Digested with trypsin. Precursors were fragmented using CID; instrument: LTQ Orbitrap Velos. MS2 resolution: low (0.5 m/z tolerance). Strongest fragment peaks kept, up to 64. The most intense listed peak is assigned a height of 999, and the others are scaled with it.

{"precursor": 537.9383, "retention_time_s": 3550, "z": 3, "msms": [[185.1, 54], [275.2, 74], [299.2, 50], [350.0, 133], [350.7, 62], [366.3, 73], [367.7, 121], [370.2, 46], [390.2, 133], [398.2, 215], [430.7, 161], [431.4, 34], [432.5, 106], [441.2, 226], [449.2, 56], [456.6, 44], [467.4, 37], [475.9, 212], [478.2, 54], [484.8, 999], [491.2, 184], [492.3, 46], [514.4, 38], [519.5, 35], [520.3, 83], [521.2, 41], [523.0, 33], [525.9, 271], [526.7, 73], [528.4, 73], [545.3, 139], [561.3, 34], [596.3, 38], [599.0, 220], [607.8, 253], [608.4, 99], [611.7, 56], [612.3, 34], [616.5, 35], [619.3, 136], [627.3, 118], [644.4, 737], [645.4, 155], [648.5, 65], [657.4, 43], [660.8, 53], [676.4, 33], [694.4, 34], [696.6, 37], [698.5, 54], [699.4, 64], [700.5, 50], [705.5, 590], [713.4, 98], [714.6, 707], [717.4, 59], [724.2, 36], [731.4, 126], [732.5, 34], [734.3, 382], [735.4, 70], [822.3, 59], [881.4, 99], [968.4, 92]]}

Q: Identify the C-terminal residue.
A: Lysine, i.e. K.

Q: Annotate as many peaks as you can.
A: 275.2 = y2 +QK; 390.2 = y3 +D; 491.2 = y4 +T; 619.3 = y5 +Q; 734.3 = y6 +D; 367.7 = y6²⁺; 881.4 = y7 +F; 441.2 = y7²⁺; 968.4 = y8 +S; 484.8 = y8²⁺; 607.8 = y10²⁺ +FV; 657.4 = y11²⁺ +V; 714.6 = y12²⁺ +N; 185.1 = b2 +AI; 299.2 = b3 +N; 398.2 = b4 +V; 545.3 = b5 +F; 644.4 = b6 +V; 731.4 = b7 +S; 366.3 = b7²⁺; 561.3 = b10²⁺ +FDQ; 475.9 = y8-H2O²⁺; 705.5 = y12-H2O²⁺; 627.3 = b6-NH3; 713.4 = b7-H2O; 430.7 = b8-H2O²⁺; 370.2 = a4; 492.3 = y4 iso1; 645.4 = b6 iso1; 732.5 = b7 iso1; 735.4 = y6 iso1

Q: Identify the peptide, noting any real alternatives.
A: AINVFVSFDQTDQK 99%

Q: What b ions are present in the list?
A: b2, b3, b4, b5, b6, b7 and b10.

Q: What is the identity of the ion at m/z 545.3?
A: The signal at m/z 545.3 is annotated b5: the first 5 residues (AINVF), charge 1+.

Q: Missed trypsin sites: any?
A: None.

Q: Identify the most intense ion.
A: The m/z 484.8 peak is y8²⁺, meaning the last 8 residues (SFDQTDQK), charge 2+.